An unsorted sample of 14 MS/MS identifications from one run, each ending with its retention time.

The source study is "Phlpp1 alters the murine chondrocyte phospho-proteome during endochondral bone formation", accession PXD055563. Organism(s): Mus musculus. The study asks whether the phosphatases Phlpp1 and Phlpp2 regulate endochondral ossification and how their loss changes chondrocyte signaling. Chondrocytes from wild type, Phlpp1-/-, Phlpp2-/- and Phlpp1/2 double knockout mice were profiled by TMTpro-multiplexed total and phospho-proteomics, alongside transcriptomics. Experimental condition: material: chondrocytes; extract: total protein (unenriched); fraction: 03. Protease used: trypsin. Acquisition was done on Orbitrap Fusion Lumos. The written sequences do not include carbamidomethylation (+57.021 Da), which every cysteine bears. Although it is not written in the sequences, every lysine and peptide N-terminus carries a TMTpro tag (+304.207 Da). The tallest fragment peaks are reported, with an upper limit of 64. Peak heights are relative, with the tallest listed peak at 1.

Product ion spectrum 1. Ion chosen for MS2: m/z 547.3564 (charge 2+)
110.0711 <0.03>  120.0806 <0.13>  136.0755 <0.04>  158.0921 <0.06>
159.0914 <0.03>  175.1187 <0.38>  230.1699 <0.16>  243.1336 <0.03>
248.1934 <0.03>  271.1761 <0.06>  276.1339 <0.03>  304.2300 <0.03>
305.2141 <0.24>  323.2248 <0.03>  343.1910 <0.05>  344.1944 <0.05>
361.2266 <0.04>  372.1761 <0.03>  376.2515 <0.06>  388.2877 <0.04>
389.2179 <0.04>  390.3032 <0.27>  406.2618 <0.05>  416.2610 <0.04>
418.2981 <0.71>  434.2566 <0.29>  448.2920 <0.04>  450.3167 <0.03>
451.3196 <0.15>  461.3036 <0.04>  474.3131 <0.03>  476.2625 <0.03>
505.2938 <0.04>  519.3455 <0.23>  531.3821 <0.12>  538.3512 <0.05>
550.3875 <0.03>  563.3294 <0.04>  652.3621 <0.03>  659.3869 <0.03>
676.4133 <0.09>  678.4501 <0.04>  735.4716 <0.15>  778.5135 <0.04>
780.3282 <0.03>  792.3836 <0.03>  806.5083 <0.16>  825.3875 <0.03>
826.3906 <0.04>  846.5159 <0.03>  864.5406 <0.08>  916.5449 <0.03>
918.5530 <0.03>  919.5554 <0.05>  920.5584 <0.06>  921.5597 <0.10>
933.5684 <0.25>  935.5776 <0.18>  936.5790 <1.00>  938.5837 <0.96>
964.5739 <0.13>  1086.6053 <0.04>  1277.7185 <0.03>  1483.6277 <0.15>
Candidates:
#1 ILFGALR, 0.99
Marked peaks: immonium F (120.0806), y1-NH3 (158.0921), y1 (175.1187), y2-NH3 (271.1761), int. FGA (276.1339), tag ion (305.2141), int. LFGA (389.2179), a1 (390.3032), y4 (416.2610), b1 (418.2981), b2 (531.3821), p-H2O²⁺ (538.3512), y5 (563.3294), y6-NH3 (659.3869), y6 (676.4133), b3 (678.4501), b4 (735.4716), a5 (778.5135), b5 (806.5083)
RT (min): 101.3

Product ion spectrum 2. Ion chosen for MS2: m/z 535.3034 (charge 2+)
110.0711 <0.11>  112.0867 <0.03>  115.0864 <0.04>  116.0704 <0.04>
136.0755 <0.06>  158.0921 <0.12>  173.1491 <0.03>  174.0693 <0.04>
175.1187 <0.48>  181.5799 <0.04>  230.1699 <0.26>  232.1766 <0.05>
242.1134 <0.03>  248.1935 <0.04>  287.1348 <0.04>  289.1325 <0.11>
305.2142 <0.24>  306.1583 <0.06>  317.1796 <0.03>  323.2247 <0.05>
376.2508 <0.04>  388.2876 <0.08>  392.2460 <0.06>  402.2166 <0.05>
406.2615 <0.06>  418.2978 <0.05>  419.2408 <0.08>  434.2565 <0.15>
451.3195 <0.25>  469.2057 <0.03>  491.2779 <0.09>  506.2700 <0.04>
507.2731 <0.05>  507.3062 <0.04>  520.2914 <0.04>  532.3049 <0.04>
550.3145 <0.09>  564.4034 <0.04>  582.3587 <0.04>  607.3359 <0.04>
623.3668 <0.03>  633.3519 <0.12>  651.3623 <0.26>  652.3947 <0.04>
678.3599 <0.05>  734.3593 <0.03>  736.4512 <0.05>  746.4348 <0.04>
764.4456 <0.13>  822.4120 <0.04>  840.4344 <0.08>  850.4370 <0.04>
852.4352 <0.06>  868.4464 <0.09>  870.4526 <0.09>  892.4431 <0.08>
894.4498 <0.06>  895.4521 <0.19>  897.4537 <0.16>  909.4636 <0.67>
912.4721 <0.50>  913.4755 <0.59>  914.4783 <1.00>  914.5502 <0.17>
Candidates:
#1 SGTTLMR, 0.99
Marked peaks: immonium R-NH3 (112.0867), y1-NH3 (158.0921), y1 (175.1187), y2-NH3 (289.1325), tag ion (305.2142), y2 (306.1583), b1 (392.2460), y3-NH3 (402.2166), y3 (419.2408), y4 (520.2914), b3-H2O (532.3049), b3 (550.3145), a4 (623.3668), b4-H2O (633.3519), b4 (651.3623), y6 (678.3599), a5 (736.4512), b5-H2O (746.4348), b5 (764.4456)
RT (min): 44.1

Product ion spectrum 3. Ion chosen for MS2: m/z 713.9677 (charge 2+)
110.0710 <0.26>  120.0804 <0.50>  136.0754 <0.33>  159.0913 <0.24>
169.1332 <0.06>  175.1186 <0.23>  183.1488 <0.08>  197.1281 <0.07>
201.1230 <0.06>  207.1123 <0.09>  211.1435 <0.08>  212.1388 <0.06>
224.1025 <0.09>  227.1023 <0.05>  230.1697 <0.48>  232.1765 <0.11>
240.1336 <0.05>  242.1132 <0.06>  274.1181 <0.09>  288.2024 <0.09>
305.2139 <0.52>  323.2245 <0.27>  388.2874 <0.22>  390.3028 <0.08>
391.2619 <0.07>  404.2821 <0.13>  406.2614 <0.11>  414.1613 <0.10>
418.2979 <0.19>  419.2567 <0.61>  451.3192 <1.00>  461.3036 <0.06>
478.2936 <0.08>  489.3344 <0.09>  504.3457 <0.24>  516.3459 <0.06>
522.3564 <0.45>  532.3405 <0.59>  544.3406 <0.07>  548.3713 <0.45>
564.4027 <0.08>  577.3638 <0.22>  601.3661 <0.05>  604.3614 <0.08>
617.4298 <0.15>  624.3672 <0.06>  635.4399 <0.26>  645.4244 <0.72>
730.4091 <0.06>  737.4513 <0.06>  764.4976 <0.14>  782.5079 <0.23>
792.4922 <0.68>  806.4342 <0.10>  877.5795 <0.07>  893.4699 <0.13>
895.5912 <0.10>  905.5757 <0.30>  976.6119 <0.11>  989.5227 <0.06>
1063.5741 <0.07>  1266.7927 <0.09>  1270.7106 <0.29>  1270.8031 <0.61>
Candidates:
#1 NLLFIAK, 0.99
Marked peaks: immonium F (120.0804), tag ion (305.2139), a1 (391.2619), b1 (419.2567), y1 (451.3192), a2 (504.3457), y2 (522.3564), b2 (532.3405), a3 (617.4298), y3 (635.4399), b3 (645.4244), y4-H2O (764.4976), y4 (782.5079), b4 (792.4922), a5 (877.5795), y5 (895.5912), b5 (905.5757), b6 (976.6119)
RT (min): 103.2

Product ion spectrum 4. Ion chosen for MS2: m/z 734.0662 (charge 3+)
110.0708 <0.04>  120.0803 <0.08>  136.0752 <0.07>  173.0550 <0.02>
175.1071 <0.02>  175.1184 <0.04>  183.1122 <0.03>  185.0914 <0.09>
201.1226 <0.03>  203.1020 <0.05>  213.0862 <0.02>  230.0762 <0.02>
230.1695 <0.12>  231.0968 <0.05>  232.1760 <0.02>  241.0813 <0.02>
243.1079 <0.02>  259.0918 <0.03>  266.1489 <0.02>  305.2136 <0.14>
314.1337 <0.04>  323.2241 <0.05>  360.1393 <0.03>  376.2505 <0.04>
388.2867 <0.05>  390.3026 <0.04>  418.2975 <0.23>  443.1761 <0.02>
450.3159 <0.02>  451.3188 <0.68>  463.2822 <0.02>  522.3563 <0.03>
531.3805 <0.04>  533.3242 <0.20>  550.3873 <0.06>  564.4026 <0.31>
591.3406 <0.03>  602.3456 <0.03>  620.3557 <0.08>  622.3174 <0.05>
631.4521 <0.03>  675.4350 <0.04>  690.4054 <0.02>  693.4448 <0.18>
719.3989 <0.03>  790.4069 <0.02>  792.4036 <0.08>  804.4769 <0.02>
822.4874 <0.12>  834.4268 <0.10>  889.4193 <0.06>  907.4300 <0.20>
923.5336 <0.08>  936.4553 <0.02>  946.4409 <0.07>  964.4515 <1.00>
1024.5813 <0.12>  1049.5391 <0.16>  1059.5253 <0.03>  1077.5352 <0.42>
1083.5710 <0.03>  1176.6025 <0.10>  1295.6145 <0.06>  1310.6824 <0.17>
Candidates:
#1 IDSDGDGLVTTEELK, 0.99
Marked peaks: int. DG (173.0550), int. TT-CO (175.1071), int. VT-H2O (183.1122), int. TT-H2O (185.0914), int. VT (201.1226), int. TT (203.1020), int. TE-H2O (213.0862), int. GDG (230.0762), int. TE (231.0968), int. EE-H2O (241.0813), int. EE (259.0918), tag ion (305.2136), int. TEE (360.1393), a1 (390.3026), b1 (418.2975), y1 (451.3188), b2 (533.3242), y2 (564.4026), b3-H2O (602.3456), b3 (620.3557), y3-H2O (675.4350), y3 (693.4448), b5 (792.4036), y4-H2O (804.4769), y4 (822.4874), y13²⁺ (834.4268), b6-H2O (889.4193), b6 (907.4300), y5 (923.5336), a7 (936.4553), b7-H2O (946.4409), b7 (964.4515), y6 (1024.5813), a8 (1049.5391), b8-H2O (1059.5253), b8 (1077.5352), b9 (1176.6025)
RT (min): 87.9

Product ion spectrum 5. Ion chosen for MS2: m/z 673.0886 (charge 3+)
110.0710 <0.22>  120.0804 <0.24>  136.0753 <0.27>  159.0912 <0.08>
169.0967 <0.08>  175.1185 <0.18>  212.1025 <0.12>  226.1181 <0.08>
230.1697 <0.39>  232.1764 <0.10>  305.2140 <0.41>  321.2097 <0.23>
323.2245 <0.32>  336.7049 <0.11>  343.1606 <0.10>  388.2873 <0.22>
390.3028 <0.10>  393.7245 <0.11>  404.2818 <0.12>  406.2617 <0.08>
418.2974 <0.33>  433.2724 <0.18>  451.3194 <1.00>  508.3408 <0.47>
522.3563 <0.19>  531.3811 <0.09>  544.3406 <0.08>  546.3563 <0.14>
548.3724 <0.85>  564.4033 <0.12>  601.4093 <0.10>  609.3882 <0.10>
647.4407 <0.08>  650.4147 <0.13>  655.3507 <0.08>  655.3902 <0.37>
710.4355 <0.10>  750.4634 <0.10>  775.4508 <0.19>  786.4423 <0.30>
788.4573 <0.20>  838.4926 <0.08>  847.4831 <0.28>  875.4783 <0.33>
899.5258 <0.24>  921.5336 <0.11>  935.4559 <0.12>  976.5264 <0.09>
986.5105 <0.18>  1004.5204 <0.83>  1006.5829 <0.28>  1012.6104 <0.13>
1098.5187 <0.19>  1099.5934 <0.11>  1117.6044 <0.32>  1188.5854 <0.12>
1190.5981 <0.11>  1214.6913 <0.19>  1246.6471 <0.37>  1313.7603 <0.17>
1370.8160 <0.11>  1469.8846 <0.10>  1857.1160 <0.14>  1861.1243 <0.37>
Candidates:
#1 LLEDYKVPK, 0.99
Marked peaks: immonium Y (136.0753), tag ion (305.2140), a1 (390.3028), b1 (418.2974), y1 (451.3194), b2 (531.3811), y2 (548.3724), y3 (647.4407), b4 (775.4508), b6 (1370.8160), b7 (1469.8846)
RT (min): 84.6

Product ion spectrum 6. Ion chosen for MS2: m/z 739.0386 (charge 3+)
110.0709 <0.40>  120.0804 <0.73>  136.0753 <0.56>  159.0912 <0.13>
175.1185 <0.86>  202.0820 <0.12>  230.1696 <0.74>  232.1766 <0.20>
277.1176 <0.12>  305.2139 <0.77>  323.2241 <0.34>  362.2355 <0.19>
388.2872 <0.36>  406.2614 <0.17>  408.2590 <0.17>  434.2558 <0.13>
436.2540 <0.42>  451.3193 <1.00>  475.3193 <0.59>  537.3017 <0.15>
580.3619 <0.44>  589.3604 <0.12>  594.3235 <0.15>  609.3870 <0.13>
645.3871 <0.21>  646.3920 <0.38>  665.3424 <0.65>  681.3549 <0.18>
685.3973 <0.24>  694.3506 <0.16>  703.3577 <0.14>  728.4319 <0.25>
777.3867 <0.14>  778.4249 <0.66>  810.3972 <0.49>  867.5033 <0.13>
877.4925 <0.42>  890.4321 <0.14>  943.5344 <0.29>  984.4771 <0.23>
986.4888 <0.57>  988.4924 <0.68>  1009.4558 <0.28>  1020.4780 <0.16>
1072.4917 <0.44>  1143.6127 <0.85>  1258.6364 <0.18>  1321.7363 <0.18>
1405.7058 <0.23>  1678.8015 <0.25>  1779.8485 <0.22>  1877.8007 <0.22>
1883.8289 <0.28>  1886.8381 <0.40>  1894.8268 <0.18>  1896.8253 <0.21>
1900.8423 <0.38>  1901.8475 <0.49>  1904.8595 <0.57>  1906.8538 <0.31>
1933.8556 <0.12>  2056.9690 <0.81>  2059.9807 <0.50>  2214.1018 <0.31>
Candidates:
#1 MTGSEFDFEEMKR, 0.99
Marked peaks: immonium F (120.0804), y1 (175.1185), tag ion (305.2139), a1 (408.2590), y4²⁺ (434.2558), b1 (436.2540), b2 (537.3017), b3 (594.3235), b4 (681.3549), y8-H2O²⁺ (694.3506), y8²⁺ (703.3577), b5 (810.3972), y4 (867.5033), y12²⁺ (890.4321), b7 (1072.4917), y6 (1143.6127), y7 (1258.6364), y8 (1405.7058), y11 (1678.8015), y12 (1779.8485)
RT (min): 84.6

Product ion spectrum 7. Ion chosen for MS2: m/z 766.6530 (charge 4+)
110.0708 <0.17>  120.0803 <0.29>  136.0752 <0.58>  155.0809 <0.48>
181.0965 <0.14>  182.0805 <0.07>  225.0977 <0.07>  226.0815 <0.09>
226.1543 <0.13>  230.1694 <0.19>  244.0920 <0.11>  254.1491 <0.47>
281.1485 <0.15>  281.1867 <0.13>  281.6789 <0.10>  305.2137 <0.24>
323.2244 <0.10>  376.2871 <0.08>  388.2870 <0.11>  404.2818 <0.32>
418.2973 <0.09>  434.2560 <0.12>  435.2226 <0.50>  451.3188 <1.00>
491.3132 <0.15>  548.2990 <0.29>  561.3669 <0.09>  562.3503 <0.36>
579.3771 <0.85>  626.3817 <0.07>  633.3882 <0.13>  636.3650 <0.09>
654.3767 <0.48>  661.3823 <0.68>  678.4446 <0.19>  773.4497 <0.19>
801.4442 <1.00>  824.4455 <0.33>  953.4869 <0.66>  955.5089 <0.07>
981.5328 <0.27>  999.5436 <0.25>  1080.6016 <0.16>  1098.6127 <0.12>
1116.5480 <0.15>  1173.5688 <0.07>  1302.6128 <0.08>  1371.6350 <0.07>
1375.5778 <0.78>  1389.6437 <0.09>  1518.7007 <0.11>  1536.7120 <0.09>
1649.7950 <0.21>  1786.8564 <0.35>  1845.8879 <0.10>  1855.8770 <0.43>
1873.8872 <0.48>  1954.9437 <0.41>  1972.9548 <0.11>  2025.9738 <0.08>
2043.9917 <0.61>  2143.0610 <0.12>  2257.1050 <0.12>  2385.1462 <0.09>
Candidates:
#1 ENLYEYGESFIHSVAVNEVQK, 0.99
Marked peaks: immonium H (110.0708), immonium F (120.0803), immonium Y (136.0752), int. HS (225.0977), int. NE-H2O (226.0815), int. NE (244.0920), y2-NH3²⁺ (281.6789), tag ion (305.2137), b1 (434.2560), y1 (451.3188), b2 (548.2990), y2-H2O (561.3669), y2-NH3 (562.3503), y2 (579.3771), a3 (633.3882), b3 (661.3823), y3 (678.4446), b4 (824.4455), b5 (953.4869), b6 (1116.5480), b7 (1173.5688), b8 (1302.6128), b9-H2O (1371.6350), b9 (1389.6437), b10-H2O (1518.7007), b10 (1536.7120), b11 (1649.7950), b12 (1786.8564), a13 (1845.8879), b13-H2O (1855.8770), b13 (1873.8872), b14-H2O (1954.9437), b14 (1972.9548), b15-H2O (2025.9738), b15 (2043.9917), b16 (2143.0610), b17 (2257.1050)
RT (min): 114.8

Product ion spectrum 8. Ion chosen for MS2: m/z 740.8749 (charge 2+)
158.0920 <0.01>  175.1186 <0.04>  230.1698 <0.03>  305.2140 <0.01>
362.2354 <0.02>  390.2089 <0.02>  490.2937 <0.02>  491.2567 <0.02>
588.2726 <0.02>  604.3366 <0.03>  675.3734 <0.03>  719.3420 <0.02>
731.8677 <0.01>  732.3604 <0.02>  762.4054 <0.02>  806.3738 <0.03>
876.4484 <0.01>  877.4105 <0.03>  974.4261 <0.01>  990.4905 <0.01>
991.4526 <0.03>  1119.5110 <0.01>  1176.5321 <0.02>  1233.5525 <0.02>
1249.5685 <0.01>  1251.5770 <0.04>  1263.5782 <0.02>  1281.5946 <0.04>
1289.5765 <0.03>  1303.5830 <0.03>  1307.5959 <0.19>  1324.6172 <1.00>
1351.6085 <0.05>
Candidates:
#1 GQNASGGNTGSAR, 0.99
Marked peaks: y1-NH3 (158.0920), y1 (175.1186), tag ion (305.2140), b1 (362.2354), y4 (390.2089), b2 (490.2937), y5 (491.2567), y6-NH3 (588.2726), b3 (604.3366), b4 (675.3734), y8 (719.3420), p-H2O²⁺ (731.8677), p-NH3²⁺ (732.3604), b5 (762.4054), y9 (806.3738), b7 (876.4484), y10 (877.4105), y11-NH3 (974.4261), b8 (990.4905), y11 (991.4526), y12 (1119.5110)
RT (min): 15.3

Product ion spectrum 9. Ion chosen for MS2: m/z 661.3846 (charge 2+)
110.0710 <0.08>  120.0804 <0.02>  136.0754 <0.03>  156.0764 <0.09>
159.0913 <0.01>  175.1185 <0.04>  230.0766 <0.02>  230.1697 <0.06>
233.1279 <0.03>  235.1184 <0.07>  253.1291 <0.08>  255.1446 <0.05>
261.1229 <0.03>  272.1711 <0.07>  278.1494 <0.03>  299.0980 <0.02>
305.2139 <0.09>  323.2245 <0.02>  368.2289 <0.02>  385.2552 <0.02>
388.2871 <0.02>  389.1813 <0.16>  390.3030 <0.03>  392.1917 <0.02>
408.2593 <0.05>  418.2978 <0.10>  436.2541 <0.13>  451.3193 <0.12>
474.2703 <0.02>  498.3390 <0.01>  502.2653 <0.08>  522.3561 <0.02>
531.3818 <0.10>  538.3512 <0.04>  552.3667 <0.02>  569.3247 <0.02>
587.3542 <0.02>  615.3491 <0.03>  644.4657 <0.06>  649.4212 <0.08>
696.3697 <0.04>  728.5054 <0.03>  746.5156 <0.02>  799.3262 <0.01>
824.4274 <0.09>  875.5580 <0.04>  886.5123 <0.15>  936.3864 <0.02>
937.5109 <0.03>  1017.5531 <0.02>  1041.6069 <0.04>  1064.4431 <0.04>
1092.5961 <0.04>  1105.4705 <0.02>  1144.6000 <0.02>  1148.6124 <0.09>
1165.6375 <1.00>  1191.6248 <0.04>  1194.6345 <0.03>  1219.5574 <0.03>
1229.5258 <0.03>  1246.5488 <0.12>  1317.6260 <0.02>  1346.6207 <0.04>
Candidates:
#1 MPYQILPR, 0.99
Marked peaks: immonium Y (136.0754), y1 (175.1185), y2-NH3 (255.1446), y2 (272.1711), tag ion (305.2139), y3-NH3 (368.2289), y3 (385.2552), a1 (408.2593), b1 (436.2541), y4 (498.3390), b3 (696.3697), b4 (824.4274), y7 (886.5123), b5 (937.5109)
RT (min): 88.8

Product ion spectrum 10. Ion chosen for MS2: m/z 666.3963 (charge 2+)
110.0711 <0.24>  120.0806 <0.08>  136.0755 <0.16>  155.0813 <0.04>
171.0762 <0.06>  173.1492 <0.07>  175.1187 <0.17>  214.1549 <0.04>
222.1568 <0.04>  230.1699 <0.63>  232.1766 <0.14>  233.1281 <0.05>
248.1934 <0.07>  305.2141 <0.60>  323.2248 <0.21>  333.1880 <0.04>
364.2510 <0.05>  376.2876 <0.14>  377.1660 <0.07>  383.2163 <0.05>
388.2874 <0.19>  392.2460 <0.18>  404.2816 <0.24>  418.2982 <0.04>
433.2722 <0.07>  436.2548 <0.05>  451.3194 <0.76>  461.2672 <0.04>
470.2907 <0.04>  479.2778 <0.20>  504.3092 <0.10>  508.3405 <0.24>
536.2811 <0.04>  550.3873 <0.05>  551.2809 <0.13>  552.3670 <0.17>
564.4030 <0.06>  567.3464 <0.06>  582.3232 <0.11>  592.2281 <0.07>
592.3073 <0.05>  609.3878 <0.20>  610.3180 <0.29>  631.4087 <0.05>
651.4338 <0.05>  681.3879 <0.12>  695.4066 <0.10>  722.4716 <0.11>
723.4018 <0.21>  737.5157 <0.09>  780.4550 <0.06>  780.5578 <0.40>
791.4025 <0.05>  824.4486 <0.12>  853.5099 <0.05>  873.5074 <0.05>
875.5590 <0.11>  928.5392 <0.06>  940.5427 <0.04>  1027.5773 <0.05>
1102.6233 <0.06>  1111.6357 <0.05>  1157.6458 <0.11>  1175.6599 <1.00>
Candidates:
#1 SSMLTGK, 0.99
Marked peaks: tag ion (305.2141), a1 (364.2510), b1 (392.2460), y1 (451.3194), b2-H2O (461.2672), b2 (479.2778), y2 (508.3405), a3 (582.3232), b3-H2O (592.3073), y3 (609.3878), b3 (610.3180), a4 (695.4066), y4 (722.4716), b4 (723.4018), b5 (824.4486), y5 (853.5099), y6 (940.5427)
RT (min): 62.2

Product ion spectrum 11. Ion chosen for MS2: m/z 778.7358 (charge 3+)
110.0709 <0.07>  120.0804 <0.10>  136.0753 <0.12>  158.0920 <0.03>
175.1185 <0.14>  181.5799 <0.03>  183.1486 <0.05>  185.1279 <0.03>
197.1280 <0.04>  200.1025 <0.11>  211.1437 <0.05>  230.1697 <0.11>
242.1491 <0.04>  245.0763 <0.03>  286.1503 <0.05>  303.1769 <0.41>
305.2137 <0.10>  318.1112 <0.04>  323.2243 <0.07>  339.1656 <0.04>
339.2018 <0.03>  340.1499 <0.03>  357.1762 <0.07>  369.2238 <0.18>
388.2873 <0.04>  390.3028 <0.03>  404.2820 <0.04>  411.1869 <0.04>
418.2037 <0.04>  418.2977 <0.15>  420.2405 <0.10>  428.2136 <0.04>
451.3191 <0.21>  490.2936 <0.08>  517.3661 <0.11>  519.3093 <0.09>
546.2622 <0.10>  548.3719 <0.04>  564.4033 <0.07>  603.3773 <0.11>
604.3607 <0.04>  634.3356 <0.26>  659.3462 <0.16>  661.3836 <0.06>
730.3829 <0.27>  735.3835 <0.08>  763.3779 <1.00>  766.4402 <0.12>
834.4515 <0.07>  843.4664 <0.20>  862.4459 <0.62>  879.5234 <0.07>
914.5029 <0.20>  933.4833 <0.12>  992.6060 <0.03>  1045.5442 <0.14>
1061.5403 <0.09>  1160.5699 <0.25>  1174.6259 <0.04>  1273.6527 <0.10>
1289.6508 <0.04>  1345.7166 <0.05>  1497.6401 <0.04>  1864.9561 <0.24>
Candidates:
#1 DVDEVAQLDMALALQDQR, 0.99
Marked peaks: y1-NH3 (158.0920), y1 (175.1185), int. AL (185.1279), int. AQ (200.1025), int. QL (242.1491), int. DE (245.0763), y2-NH3 (286.1503), y2 (303.1769), tag ion (305.2137), int. DMA (318.1112), int. QLD (357.1762), y3 (418.2037), b1 (420.2405), int. EVAQ (428.2136), b2 (519.3093), y4 (546.2622), b3 (634.3356), y5 (659.3462), y6 (730.3829), a4 (735.3835), b4 (763.3779), a5 (834.4515), y7 (843.4664), b5 (862.4459), y8 (914.5029), b6 (933.4833), y9 (1045.5442), b7 (1061.5403), y10 (1160.5699), b8 (1174.6259), y11 (1273.6527), b9 (1289.6508)
RT (min): 109.5

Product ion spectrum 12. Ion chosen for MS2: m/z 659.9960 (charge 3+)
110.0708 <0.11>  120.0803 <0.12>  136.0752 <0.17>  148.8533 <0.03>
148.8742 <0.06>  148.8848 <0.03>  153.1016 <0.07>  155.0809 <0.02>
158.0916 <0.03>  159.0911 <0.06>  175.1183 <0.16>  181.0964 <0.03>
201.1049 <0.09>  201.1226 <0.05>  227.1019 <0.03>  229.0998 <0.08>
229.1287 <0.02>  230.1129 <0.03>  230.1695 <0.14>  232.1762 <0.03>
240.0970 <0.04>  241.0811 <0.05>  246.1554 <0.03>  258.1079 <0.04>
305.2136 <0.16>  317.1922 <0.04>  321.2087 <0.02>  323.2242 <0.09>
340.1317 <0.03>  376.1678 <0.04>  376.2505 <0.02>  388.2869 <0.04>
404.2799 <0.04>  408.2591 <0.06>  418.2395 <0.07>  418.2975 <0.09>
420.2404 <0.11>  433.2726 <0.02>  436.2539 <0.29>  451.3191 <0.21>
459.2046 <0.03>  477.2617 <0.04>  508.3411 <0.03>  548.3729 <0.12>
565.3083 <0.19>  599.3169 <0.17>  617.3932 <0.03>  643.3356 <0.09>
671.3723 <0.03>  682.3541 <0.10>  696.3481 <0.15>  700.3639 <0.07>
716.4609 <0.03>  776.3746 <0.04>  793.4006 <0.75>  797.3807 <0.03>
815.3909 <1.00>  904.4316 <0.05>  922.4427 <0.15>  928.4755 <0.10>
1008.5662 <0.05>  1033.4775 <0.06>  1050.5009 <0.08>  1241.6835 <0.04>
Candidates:
#1 MYTDIQEPMFTAAR, 0.99
Marked peaks: immonium F (120.0803), immonium Y (136.0752), y1-NH3 (158.0916), y1 (175.1183), int. PM-CO (201.1049), int. EP (227.1019), int. PM (229.0998), y2-NH3 (229.1287), int. QE-CO (230.1129), int. QE-H2O (240.0970), y2 (246.1554), int. QE (258.1079), tag ion (305.2136), y3 (317.1922), int. PMF (376.1678), a1 (408.2591), y4 (418.2395), b1 (436.2539), y5 (565.3083), b2 (599.3169), b3-H2O (682.3541), y6 (696.3481), b3 (700.3639), y7-NH3 (776.3746), y7 (793.4006), b4-H2O (797.3807), b4 (815.3909), y8-H2O (904.4316), y8 (922.4427), b5 (928.4755), y9-NH3 (1033.4775), y9 (1050.5009)
RT (min): 92.3

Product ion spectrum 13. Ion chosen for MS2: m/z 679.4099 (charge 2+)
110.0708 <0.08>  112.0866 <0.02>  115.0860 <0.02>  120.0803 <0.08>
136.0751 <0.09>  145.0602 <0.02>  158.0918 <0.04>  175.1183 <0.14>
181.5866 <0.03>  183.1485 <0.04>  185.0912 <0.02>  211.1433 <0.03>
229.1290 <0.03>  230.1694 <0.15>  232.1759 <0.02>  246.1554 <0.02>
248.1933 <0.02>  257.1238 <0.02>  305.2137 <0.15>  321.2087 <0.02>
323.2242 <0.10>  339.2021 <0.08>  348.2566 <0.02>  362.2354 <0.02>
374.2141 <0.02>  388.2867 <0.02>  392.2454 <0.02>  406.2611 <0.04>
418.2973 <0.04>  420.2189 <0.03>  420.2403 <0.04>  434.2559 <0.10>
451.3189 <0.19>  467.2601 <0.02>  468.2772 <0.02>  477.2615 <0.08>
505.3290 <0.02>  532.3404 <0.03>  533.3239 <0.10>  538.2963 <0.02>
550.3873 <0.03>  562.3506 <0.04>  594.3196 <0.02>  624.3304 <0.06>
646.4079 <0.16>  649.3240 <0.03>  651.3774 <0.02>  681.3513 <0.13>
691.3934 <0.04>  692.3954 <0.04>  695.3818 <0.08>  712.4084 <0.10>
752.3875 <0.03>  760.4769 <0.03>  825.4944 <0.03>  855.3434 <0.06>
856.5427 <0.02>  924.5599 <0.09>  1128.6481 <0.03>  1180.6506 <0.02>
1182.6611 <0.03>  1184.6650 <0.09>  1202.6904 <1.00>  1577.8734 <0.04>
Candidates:
#1 EVLPIQQAR, 0.99
Marked peaks: immonium R-NH3 (112.0866), y1-NH3 (158.0918), y1 (175.1183), y2-NH3 (229.1290), y2 (246.1554), tag ion (305.2137), int. PIQ (339.2021), y3 (374.2141), a1 (406.2611), b1 (434.2559), int. PIQQ (467.2601), a2 (505.3290), b2 (533.3239), int. PIQQA (538.2963), b3 (646.4079), y6-NH3 (695.3818), y6 (712.4084), y7 (825.4944), b5 (856.5427), y8 (924.5599)
RT (min): 69.0

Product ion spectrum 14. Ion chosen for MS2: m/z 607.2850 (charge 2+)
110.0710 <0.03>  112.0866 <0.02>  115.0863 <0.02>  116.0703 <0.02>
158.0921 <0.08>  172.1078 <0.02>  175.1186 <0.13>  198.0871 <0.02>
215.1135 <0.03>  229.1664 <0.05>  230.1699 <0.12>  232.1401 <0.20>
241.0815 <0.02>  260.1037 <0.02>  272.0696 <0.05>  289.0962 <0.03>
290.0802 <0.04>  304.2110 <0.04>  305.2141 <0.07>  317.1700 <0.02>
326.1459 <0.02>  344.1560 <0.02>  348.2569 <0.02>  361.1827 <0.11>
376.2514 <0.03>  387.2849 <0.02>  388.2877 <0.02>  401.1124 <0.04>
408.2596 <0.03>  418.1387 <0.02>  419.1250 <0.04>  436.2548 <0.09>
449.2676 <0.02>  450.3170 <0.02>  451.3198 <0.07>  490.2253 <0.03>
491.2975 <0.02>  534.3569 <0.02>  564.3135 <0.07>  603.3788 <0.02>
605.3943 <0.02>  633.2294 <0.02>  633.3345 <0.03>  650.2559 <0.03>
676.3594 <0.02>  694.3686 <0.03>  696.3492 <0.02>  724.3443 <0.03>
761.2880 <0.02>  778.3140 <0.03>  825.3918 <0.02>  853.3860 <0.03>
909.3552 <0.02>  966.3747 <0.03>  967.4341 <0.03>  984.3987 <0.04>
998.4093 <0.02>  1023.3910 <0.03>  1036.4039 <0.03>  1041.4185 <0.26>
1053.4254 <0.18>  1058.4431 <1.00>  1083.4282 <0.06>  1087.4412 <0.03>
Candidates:
#1 MQCEEGR, 0.99
Marked peaks: immonium R-NH3 (112.0866), y1-NH3 (158.0921), y1 (175.1186), y2-NH3 (215.1135), y2 (232.1401), tag ion (305.2141), y3-NH3 (344.1560), y3 (361.1827), int. CEE-H2O (401.1124), a1 (408.2596), int. QCE (418.1387), int. CEE (419.1250), b1 (436.2548), y4 (490.2253), b2 (564.3135), y5-NH3 (633.2294), y5 (650.2559), a3 (696.3492), b3 (724.3443), y6-NH3 (761.2880), y6 (778.3140), a4 (825.3918), b4 (853.3860)
RT (min): 27.9